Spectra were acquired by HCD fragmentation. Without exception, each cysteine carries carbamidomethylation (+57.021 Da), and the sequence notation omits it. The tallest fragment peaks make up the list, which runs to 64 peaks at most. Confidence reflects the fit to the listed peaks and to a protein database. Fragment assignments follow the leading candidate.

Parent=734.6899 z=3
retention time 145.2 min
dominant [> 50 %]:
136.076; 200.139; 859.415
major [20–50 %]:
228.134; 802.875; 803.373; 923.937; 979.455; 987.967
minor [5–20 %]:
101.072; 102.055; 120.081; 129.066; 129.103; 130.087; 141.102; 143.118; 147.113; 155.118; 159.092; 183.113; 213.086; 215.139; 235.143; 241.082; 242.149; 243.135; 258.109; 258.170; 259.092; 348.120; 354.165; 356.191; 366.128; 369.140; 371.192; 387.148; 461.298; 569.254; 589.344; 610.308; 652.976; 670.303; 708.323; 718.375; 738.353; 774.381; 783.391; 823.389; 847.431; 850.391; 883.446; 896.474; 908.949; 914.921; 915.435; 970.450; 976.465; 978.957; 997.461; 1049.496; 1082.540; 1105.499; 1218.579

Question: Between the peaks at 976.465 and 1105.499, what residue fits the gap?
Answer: The difference is 129.034, which corresponds to glutamate (E), residue mass 129.043.

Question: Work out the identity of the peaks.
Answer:
- y1 +K, 147.113
- y5, 589.344
- y6 +E, 718.375
- y7 +E, 847.431
- y8 +E, 976.465
- y9 +E, 1105.499
- y10 +L, 1218.579
- y12 2+ +EQ, 738.353
- y13 2+ +E, 802.875
- y14 2+ +L, 859.415
- y15 2+ +E, 923.937
- y16 2+ +Q, 987.967
- b2 +NI, 228.134
- b3 +Q, 356.191
- y1-H2O, 129.103
- y1-NH3, 130.087
- y15-H2O 2+, 914.921
- y15-NH3 2+, 915.435
- y16-H2O 2+, 978.957
- y16-NH3 2+, 979.455
- a2, 200.139
- internal EL-CO, 215.139
- internal EE-H2O, 241.082
- internal IQ, 242.149
- internal EL, 243.135
- internal QE, 258.109
- internal EE, 259.092
- internal EEQ-H2O, 369.140
- internal IQE, 371.192
- internal EEQ, 387.148
- imm Q, 101.072
- imm E, 102.055
- y13 2+ 13C, 803.373

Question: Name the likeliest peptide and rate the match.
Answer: NIQELEEQLEEEESARQK - near certain

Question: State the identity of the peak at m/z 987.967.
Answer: For m/z 987.967, the assignment is y16 2+: the last 16 residues (QELEEQLEEEESARQK), charge 2+.

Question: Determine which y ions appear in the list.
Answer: y1, y5, y6, y7, y8, y9, y10, y12, y13, y14, y15 and y16.